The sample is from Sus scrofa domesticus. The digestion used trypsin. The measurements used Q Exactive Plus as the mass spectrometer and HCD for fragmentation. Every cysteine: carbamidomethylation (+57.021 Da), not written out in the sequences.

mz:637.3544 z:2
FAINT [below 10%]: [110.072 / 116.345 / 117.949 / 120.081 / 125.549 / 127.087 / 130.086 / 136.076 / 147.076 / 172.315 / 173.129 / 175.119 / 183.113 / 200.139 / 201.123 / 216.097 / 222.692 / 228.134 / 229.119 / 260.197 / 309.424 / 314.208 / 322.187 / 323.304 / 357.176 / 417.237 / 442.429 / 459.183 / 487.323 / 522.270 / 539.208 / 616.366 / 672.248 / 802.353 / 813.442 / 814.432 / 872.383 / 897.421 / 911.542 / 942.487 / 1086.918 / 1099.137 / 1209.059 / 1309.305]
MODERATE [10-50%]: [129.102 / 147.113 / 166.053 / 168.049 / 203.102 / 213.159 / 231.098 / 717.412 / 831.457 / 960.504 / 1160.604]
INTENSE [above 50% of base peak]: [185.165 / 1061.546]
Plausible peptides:
1. LVTENTENILK, probability 0.99
Modifications: none | Matched intensity: 73% | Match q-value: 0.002 | Precursor neutral mass: 1272.694 Da
Peak labels: {"185.165": "a2", "1061.546": "y9", "831.457": "y7", "213.159": "b2", "960.504": "y8", "231.098": "int. TE", "203.102": "int. TE-CO", "129.102": "y1-H2O", "147.113": "y1", "717.412": "y6", "1160.604": "y10", "260.197": "y2", "616.366": "y5", "201.123": "int. VT", "487.323": "y4", "130.086": "y1-NH3", "200.139": "int. NI-CO", "173.129": "int. VT-CO", "228.134": "int. NI", "183.113": "int. VT-H2O", "459.183": "int. NTEN", "522.270": "y9-H2O++", "813.442": "y7-H2O", "314.208": "b3", "814.432": "y7-NH3", "216.097": "int. NT", "357.176": "int. ENI", "942.487": "y8-H2O"}